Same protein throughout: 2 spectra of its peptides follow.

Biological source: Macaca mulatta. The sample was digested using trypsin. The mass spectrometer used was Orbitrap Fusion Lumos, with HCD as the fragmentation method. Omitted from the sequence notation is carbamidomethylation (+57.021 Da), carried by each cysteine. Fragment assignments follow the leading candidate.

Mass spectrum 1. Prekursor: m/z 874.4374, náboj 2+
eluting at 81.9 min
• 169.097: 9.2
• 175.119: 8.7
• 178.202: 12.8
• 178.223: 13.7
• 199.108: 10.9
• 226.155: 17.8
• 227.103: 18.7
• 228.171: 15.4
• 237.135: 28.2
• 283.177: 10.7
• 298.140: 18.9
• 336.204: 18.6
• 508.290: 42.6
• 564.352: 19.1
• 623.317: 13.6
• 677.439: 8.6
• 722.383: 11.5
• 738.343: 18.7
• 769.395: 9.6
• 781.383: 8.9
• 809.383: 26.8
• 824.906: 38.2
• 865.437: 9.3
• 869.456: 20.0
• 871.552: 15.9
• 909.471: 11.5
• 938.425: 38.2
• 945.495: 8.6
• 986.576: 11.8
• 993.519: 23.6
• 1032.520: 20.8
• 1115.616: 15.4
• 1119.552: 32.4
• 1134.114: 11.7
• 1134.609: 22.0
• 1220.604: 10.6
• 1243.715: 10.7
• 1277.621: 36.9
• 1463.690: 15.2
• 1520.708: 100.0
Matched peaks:
175.12,y1
228.17,b2
508.29,y4
623.32,y5
722.38,y6
824.91,y15 2+
865.44,p-H2O 2+
869.46,y7
1032.52,y8
1119.55,y9
1220.60,y10
1277.62,y11
1463.69,y13
1520.71,y14
Proposed peptide: VKGGEGTSYFVDFSVR
Probability: 99%
Alternatives: none close

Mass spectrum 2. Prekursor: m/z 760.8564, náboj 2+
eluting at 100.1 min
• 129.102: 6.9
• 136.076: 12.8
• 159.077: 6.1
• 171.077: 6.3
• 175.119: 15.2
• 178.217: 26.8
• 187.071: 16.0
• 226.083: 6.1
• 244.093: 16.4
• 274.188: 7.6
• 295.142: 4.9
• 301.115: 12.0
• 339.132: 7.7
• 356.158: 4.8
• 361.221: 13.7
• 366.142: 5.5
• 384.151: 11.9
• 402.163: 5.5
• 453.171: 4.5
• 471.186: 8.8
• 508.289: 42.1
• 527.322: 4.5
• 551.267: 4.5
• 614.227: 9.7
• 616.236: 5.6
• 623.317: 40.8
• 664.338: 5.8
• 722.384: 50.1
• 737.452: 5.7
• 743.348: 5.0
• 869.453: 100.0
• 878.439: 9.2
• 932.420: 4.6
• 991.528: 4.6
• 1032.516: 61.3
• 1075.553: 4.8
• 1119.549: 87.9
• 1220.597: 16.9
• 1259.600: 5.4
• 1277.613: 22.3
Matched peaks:
136.08,Y immonium
159.08,internal GT
175.12,y1
187.07,internal GE
226.08,b3-H2O
244.09,b3
274.19,y2
301.12,b4
361.22,y3
384.15,b5-H2O
402.16,b5
471.19,b6-H2O
508.29,y4
551.27,y9-H2O 2+
623.32,y5
722.38,y6
869.45,y7
1032.52,y8
1119.55,y9
1220.60,y10
1259.60,y11-H2O
1277.61,y11
Proposed peptide: GGEGTSYFVDFSVR
Probability: 99%
Alternatives: none close

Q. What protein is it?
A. Histidine-rich glycoprotein (HRG, F6ZZL9).

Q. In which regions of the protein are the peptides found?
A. VKGGEGTSYFVDFSVR (186-201), GGEGTSYFVDFSVR (188-201).

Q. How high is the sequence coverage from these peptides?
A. 16 of 525 residues (3%).